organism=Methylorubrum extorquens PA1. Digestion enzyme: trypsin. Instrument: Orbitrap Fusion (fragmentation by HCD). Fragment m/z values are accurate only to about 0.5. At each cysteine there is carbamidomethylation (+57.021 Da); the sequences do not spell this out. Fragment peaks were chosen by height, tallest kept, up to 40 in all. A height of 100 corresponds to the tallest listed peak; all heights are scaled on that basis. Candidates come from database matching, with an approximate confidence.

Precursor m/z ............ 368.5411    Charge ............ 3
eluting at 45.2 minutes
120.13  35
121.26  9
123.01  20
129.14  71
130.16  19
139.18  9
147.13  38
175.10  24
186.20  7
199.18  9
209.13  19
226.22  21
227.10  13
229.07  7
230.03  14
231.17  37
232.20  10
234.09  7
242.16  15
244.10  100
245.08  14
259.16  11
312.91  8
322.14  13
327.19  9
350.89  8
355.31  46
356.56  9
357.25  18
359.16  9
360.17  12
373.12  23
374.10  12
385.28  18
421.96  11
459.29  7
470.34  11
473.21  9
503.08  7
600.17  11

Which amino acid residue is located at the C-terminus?
Lysine, written K.

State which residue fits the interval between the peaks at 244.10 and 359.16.
Between the peaks lies a gap of 115.06, matching aspartate (D), for which the residue mass is 115.03.

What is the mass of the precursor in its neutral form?
It is 1102.601 Da, since (m/z − 1.00728) × 3 gives that value.

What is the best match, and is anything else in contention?
QFDLKLDPK
Confidence: 98%

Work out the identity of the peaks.
120.13 [imm. F] | 129.14 [y(1)-H2O] | 147.13 [y(1)] | 244.10 [y(2)] | 259.16 [b(2)-NH3] | 357.25 [y(6)++] | 359.16 [y(3)] | 373.12 [b(6)++ or b(3)-H2O] | 470.34 [b(8)-H2O++] | 600.17 [y(5)]

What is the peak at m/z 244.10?
What appears at m/z 244.10 is y(2), namely the last 2 residues (PK), charge 1+.